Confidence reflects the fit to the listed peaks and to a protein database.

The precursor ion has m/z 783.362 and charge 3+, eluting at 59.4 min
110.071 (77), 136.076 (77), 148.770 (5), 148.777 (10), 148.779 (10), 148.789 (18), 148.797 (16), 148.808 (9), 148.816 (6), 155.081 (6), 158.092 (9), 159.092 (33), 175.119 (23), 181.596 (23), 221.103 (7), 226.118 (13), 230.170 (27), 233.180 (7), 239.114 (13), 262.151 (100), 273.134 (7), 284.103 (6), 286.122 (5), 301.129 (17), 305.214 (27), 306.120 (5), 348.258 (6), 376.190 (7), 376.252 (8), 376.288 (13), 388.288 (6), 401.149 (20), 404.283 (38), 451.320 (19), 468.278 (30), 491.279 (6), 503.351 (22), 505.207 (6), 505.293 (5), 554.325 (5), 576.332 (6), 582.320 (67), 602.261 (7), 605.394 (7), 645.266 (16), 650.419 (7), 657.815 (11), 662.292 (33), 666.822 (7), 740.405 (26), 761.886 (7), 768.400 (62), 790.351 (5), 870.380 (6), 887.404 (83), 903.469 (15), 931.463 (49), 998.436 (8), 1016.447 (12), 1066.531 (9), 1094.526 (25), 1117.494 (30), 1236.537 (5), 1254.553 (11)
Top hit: (tmtpro)-YNWYYHTEPQPGMDSR
How sure: secure
Mods: a TMTpro tag on the N-terminus; Monoisotopic mass: 2347.0653 Da; Share of listed intensity explained: 75%; Backbone bonds with an ion: 12 of 15; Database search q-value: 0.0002; Species: Mus musculus; Observed mass: 2347.064 Da; Order not fixed by the main ion series: P11-D14
Fragment assignments: 175.119 (y1), 262.151 (y2), 662.292 (y6), 790.351 (y7), 887.404 (y8), 1016.447 (y9), 1117.494 (y10), 1254.553 (y11), 468.278 (b1), 582.320 (b2), 768.400 (b3), 931.463 (b4), 1094.526 (b5), 666.822 (b7²⁺), 158.092 (y1-NH3), 645.266 (y6-NH3), 870.380 (y8-NH3), 998.436 (y9-H2O), 1236.537 (y11-H2O), 657.815 (b7-H2O²⁺), 554.325 (a2), 740.405 (a3), 903.469 (a4), 1066.531 (a5), 155.081 (internal PG), 221.103 (internal HT-H2O), 226.118 (internal PQ), 239.114 (internal HT), 273.134 (internal NW-CO), 286.122 (internal PGM), 301.129 (internal NW), 401.149 (internal PGMD), 110.071 (imm H), 136.076 (imm Y), 159.092 (imm W), 305.214 (cleaved tag)

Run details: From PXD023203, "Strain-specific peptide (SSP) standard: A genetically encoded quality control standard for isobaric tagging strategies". The sample was prepared from Mus musculus. Conditions of this sample: material: liver; mixed channels: liver from 8 mouse strains (129S1/SvImJ, A/J, C57BL/6J, CAST/EiJ, NOD/ShiLtJ, NZO/HlLtJ, PWK/PhJ, WSB/EiJ). Proteolytic enzyme: trypsin. Peptides were fragmented with HCD and the spectra were recorded on Orbitrap Eclipse.